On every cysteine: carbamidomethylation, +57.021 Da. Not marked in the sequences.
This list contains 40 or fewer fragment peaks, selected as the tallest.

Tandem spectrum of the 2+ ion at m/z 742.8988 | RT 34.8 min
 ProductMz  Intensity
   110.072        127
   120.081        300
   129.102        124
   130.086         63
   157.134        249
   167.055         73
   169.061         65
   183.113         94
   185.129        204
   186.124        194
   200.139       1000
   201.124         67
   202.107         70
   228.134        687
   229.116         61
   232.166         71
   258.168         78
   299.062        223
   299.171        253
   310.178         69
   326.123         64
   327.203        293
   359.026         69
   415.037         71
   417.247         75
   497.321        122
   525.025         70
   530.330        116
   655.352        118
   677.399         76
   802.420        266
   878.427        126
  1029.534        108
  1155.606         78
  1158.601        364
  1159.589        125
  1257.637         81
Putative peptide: NLVENLFSNGHIK [90%]
Modified residues: none | Formula: C66H105N19O20 | Calculated mass: 1483.7783 Da | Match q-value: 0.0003 | Taxon: Homo sapiens | Observed mass: 1483.783 Da
Explained peaks:
imm. H	110.072
imm. F	120.081
y1-H2O+	129.102
y1-NH3+	130.086
a2+	200.139
internal VE-CO	201.124
b2+	228.134
internal VE	229.116
b3-NH3+	310.178
b3+	327.203
y6+	655.352
y7+	802.420
y10+	1158.601

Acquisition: Sample organism: Homo sapiens. Sample conditions: strain: 5-8F nasopharyngeal carcinoma cell line; material: cell lysate; health: nasopharyngeal carcinoma; extract: anti-EphA2 co-immunoprecipitate, SDS-PAGE in-gel tryptic digest. The peptides result from digestion with trypsin. Peptides were fragmented with HCD and the spectra were recorded on Q Exactive.